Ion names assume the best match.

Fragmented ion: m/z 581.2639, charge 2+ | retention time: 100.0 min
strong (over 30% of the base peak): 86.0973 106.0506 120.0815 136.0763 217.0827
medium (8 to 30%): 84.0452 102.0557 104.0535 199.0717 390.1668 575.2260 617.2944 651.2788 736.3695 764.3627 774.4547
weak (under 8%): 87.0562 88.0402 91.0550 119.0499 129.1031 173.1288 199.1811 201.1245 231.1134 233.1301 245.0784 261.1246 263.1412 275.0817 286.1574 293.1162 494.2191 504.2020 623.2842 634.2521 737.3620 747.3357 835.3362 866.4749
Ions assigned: 84.0452 (imm. E-H2O); 86.0973 (imm. L/I); 87.0562 (imm. N); 88.0402 (y1-H2O); 102.0557 (imm. E); 106.0506 (y1); 120.0815 (imm. F); 136.0763 (imm. Y); 217.0827 (y2-H2O); 233.1301 (int PY-CO); 261.1246 (int PY); 390.1668 (int PYE); 617.2944 (b5); 651.2788 (int PYENF); 736.3695 (a6); 747.3357 (b6-NH3); 764.3627 (b6)
Best match: IPYENFYES
Posterior probability: 0.60
Other possibilities: none
Precursor neutral mass: 1160.513 Da

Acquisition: The analysed material came from Nematostella vectensis. The study asks how abiotic stress affects venom (toxin) production in the sea anemone Nematostella vectensis from populations along a latitudinal cline. For proteomics, female polyps from a Massachusetts and a North Carolina population were exposed to a combined stress (heat, salinity, UV) or kept at control conditions, and their proteomes were compared by label-free quantification, with control and stress samples run in pairs and technical triplicates. Experimental condition: material: whole polyps (3 females pooled); strain: North Carolina population; treatment: control (20 °C, normal conditions). Digestion protease: trypsin. Note that the data were acquired on Q Exactive with HCD fragmentation.